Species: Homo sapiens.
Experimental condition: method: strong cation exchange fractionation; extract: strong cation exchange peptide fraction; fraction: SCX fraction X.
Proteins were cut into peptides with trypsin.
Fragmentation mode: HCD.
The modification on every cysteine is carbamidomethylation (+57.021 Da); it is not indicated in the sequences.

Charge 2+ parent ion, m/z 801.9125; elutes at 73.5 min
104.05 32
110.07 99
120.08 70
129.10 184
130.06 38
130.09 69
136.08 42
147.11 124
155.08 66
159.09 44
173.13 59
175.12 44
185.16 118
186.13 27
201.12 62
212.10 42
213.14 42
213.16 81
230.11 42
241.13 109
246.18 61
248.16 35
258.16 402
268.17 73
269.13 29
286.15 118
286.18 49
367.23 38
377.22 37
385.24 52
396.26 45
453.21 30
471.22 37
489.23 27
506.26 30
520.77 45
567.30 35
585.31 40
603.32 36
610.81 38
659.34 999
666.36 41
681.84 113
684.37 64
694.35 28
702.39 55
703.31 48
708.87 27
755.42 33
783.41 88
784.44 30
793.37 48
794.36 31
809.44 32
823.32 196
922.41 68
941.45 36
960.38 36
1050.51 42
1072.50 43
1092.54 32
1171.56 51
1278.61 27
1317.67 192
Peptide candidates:
1) WVPGLKESAEEMVK - 0.99
PTMs: none | Intensity explained: 55% | Bond coverage: 10 of 13 | Protein's organism: Homo sapiens | Neutral mass: 1601.810 Da | Order taken from the database: G4-L5, S8-E10
Peak assignments: 147.11 (y1), 246.18 (y2), 377.22 (y3), 506.26 (y4), 793.37 (y7), 922.41 (y8), 1050.51 (y9), 610.81 (y11(2+)), 1317.67 (y12), 659.34 (y12(2+)), 708.87 (y13(2+)), 286.15 (b2), 129.10 (y1-18), 130.09 (y1-17), 258.16 (a2), 155.08 (int PG), 268.17 (int PGL), 367.23 (int VPGL), 396.26 (int PGLK), 104.05 (immonium M), 159.09 (immonium W)